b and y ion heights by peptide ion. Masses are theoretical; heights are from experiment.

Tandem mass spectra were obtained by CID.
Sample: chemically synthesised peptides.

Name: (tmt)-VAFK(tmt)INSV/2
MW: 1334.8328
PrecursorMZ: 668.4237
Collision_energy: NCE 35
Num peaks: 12
329.239 37 b1
400.276 23 b2
452.805 39 b4^2
509.347 62 b5^2
547.344 13 b3
566.368 100 b6^2
609.884 85 b7^2
789.503 17 y5
904.602 5 b4
936.572 27 y6
1007.609 67 y7
1017.686 4 b5

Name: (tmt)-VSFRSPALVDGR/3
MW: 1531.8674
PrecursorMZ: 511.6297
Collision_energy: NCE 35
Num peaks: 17
232.140 39 y2
329.239 1 b1
360.224 8 b4^2
403.740 4 b5^2
446.236 1 y4
485.775 1 y9^2
487.785 2 b7^2
544.327 3 b8^2
559.320 2 y5
563.339 1 b3
593.861 4 b9^2
602.825 3 y11^2
630.357 2 y6
651.374 100 b10^2
679.885 3 b11^2
727.410 4 y7
814.442 2 y8

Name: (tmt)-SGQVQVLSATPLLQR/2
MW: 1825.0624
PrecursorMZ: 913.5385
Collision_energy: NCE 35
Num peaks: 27
303.178 2 y2
317.202 8 b1
374.224 10 b2
399.745 3 y7^2
416.262 5 y3
502.282 64 b3
529.346 2 y4
601.351 40 b4
626.398 50 y5
727.446 22 y6
729.409 100 b5
798.483 28 y7
828.478 76 b6
885.515 68 y8
941.562 55 b7
998.599 81 y9
1028.594 25 b8
1097.668 45 y10
1099.631 24 b9
1200.679 49 b10
1225.726 55 y11
1324.795 27 y12
1410.815 7 b12
1452.853 5 y13
1509.875 16 y14
1523.899 6 b13
1651.958 10 b14

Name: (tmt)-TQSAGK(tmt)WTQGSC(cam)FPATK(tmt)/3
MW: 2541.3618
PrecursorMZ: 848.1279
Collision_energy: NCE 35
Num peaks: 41
323.210 1 y4^2
331.218 5 b1
376.276 13 y1
459.276 8 b2
477.323 13 y2
516.316 15 b6^2
546.308 6 b3
548.361 8 y3
548.787 1 y8^2
609.356 19 b7^2
612.816 1 y9^2
617.346 6 b4
645.413 100 y4
659.880 27 b8^2
663.340 2 y10^2
674.367 3 b5
723.909 38 b9^2
752.420 25 b10^2
792.482 24 y5
795.936 23 b11^2
875.951 57 b12^2
935.008 3 y12^2
949.485 71 b13^2
952.512 11 y6
963.519 20 y13^2
998.012 2 b14^2
999.038 11 y14^2
1031.625 6 b6
1033.530 15 b15^2
1039.544 10 y7
1042.554 20 y15^2
1084.054 13 b16^2
1096.566 24 y8
1106.583 21 y16^2
1217.704 4 b7
1224.624 8 y9
1318.752 2 b8
1325.672 9 y10
1503.832 3 b10
1511.751 4 y11
1897.963 2 b13

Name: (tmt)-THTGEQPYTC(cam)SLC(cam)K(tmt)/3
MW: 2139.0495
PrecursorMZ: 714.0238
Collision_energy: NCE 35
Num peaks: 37
268.657 1 y2^2
313.677 2 b4^2
325.199 1 y3^2
331.218 2 b1
368.715 2 y4^2
376.276 20 y1
378.198 5 b5^2
442.227 34 b6^2
448.730 4 y5^2
468.277 8 b2
490.754 16 b7^2
499.254 3 y6^2
536.306 98 y2
569.324 4 b3
572.285 22 b8^2
622.809 16 b9^2
626.346 2 b4
629.312 78 y8^2
649.390 31 y3
693.341 7 y9^2
702.824 12 b10^2
736.422 39 y4
746.340 28 b11^2
755.389 16 b5
757.863 2 y10^2
786.373 4 y11^2
802.882 38 b12^2
836.897 6 y12^2
882.898 13 b13^2
883.447 100 b6
896.453 34 y5
980.500 1 b7
997.501 29 y6
1143.563 8 b8
1160.564 3 y7
1244.611 3 b9
1257.617 11 y8

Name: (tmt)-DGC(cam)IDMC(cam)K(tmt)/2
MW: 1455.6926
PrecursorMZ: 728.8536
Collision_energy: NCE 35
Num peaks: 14
345.197 27 b1
376.276 11 y1
402.219 4 b2
536.306 13 y2
562.249 16 b3
667.347 97 y3
675.333 11 b4
782.374 20 y4
790.360 100 b5
895.458 10 y5
921.401 8 b6
1055.489 4 y6
1081.431 6 b7
1112.510 40 y7

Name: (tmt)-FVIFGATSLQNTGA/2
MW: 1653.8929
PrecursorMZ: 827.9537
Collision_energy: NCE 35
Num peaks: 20
362.167 13 y4
377.239 13 b1
476.307 47 b2
490.226 40 y5
589.391 100 b3
603.310 27 y6
690.342 60 y7
736.460 80 b4
791.389 93 y8
793.481 20 b5
862.427 7 y9
864.518 87 b6
919.448 33 y10
965.566 100 b7
1052.598 40 b8
1066.516 87 y11
1165.682 87 b9
1179.600 27 y12
1293.740 93 b10
1407.783 20 b11